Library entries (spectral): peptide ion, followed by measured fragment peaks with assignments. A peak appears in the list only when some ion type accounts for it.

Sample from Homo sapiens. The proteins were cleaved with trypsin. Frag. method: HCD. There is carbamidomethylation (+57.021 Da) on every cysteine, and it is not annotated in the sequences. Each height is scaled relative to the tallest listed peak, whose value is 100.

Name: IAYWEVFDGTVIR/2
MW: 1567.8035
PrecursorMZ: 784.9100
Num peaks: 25
136.076 76 imm(Y)
157.134 10 a2
159.092 32 imm(W)
173.130 9 int TV-28
175.120 31 y1
185.129 19 b2
201.124 16 int TV
213.160 5 int VI
288.206 17 y2
314.210 9 int TVI
316.130 9 int WE
322.158 27 int YW-28
348.193 8 b3
350.151 42 int YW
479.196 8 int YWE
488.315 5 y4
545.343 100 y5
550.236 6 int AYWE
660.369 31 y6
663.320 5 b5
807.438 70 y7
906.511 64 y8
1017.538 5 y9-18
1035.549 52 y9
1221.634 25 y10
Conf.: 99%

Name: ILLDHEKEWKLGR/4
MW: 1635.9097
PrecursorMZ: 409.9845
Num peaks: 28
110.071 12 imm(H)
159.091 10 imm(W)
175.119 22 y1
199.180 92 a2
227.175 24 b2
232.140 15 y2
253.093 18 int DH
330.203 35 y5(2+)
345.224 67 y3
366.176 9 int LDH
382.136 9 int DHE
394.884 42 y9(3+)
433.225 33 y10(3+)
458.771 9 y7(2+)
470.921 100 y11(3+)
473.319 26 y4
508.615 97 y12(3+)
514.288 10 y8-18(2+)
523.292 15 y8(2+)
591.822 54 y9(2+)
640.333 13 y10-18(2+)
640.830 14 y10-18(2+) 13C
649.335 69 y10(2+)
659.398 20 y5
705.875 24 y11(2+)
788.440 14 y6
916.534 13 y7
1045.579 13 y8
Conf.: 99%

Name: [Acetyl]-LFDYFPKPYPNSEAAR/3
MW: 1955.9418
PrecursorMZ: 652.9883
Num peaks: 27
136.076 29 imm(Y)
175.119 13 y1
226.155 58 int PK
233.129 15 int PY-28
261.123 7 int PY
263.103 9 int FD
275.175 27 a2
279.098 9 int DY
285.160 5 b2-18
303.170 5 b2
317.193 6 y3
372.685 8 y7(2+)
373.223 5 int FPK
418.197 30 b3
426.166 7 int FDY
502.743 5 y9(2+)
533.268 6 y5
566.791 6 y10(2+)
615.317 6 y11(2+)
647.311 8 y6
727.336 6 y7-17
744.364 48 y7
907.426 11 y8
987.454 5 y9-17
1004.480 100 y9
1132.574 10 y10
1229.628 32 y11
Conf.: 99%

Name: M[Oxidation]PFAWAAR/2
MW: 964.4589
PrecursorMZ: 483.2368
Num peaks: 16
120.080 23 imm(F)
159.091 13 imm(W)
175.118 24 y1
181.097 18 b2-64
217.099 8 a2
243.625 6 y4-17(2+)
245.095 8 b2
317.192 23 y3
328.164 9 b3-64
392.162 6 b3
409.717 15 y7(2+)
451.236 100 precursor-64(2+)
503.272 49 y4
574.307 73 y5
721.376 50 y6
818.427 43 y7
Conf.: 99%

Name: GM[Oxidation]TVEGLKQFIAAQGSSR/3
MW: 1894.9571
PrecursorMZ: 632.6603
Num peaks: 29
120.081 10 imm(F)
175.119 5 y1
205.064 17 b2
288.101 11 b3-18
306.112 12 b3
349.183 4 y3
387.167 7 b4-18
406.204 34 y4
460.257 4 int QFIA
517.235 7 y5-17
517.313 4 int LKQF
534.264 28 y5
596.825 9 y11(2+)
605.300 46 y6
676.336 100 y7
681.876 8 y13(2+)
686.313 4 b7-18
737.393 6 y14-18(2+)
737.890 7 y14-17(2+)
746.399 16 y14(2+)
789.420 26 y8
795.932 10 y15(2+)
837.950 4 y16-17(2+)
846.456 22 y16(2+)
936.489 18 y9
960.479 5 b9
1064.547 15 y10
1107.549 10 b10
1192.647 3 y11
Conf.: 99%